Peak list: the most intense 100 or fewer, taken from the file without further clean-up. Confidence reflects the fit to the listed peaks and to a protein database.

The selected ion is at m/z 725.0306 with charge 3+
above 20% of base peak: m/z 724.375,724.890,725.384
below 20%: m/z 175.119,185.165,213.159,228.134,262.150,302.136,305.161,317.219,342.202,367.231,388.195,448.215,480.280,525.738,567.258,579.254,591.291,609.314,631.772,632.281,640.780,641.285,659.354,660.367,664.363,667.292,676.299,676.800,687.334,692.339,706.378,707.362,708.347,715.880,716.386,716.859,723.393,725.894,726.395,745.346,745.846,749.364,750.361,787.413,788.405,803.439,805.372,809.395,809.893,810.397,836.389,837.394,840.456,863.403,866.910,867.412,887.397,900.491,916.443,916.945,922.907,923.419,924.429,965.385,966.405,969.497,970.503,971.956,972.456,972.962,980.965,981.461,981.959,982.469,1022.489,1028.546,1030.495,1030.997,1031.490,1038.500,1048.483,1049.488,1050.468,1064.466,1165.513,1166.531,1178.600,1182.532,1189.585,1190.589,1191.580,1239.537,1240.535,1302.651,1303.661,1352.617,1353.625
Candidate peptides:
* IVEVDKHIGC[Carbamidomethyl]VSSGLMADSR (high, 99%)
Theoretical neutral mass: 2172.0667 Da | Error: +1.5 ppm | Intensity explained: 28% | Backbone bonds with an ion: 18 of 19 | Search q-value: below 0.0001 | Protein: Proteasome subunit alpha type (100114609, A0A7M7QGY6) | Residues: 67-86 | Observed mass: 2172.070 Da | Stretches of unproven order: A17-D18
Fragment assignments: 175.119 [y1]; 185.165 [a2]; 213.159 [b2]; 262.150 [y2]; 342.202 [b3]; 448.215 [y4]; 579.254 [y5]; 687.334 [y19^3+]; 692.339 [y6]; 745.346 [y14^2+]; 745.846 [y14^2+ iso1]; 749.364 [y7]; 750.361 [y7 iso1]; 803.439 [b7-H2O]; 809.395 [y15^2+]; 809.893 [y15^2+ iso1]; 810.397 [y15^2+ iso2]; 836.389 [y8]; 837.394 [y8 iso1]; 866.910 [y16^2+]; 867.412 [y16^2+ iso1]; 916.443 [y17^2+]; 916.945 [y17^2+ iso1]; 923.419 [y9]; 924.429 [y9 iso1]; 971.956 [y18-H2O^2+]; 972.456 [y18-H2O^2+ iso1]; 972.962 [y18-H2O^2+ iso2]; 980.965 [y18^2+]; 981.461 [y18^2+ iso1]; 981.959 [y18^2+ iso2]; 982.469 [y18^2+ iso3]; 1022.489 [y10]; 1030.495 [y19^2+]; 1030.997 [y19^2+ iso1]; 1031.490 [y19^2+ iso2]; 1182.532 [y11]; 1239.537 [y12]; 1240.535 [y12 iso1]; 1352.617 [y13]; 1353.625 [y13 iso1]
Further peaks fit a co-eluting peptide: M[Oxidation]REIIQIQVGQC[Carbamidomethyl]GNQIGSK, 3+, precursor 725.71. Ions: 659.354 [b5]; 787.413 [b6]; 863.403 [y8]; 900.491 [b7]; 1048.483 [y10]

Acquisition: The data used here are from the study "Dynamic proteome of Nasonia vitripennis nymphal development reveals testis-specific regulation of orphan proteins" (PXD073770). The biological source of the sample is Nasonia vitripennis. Protease: trypsin. Spectra were acquired on Q Exactive HF.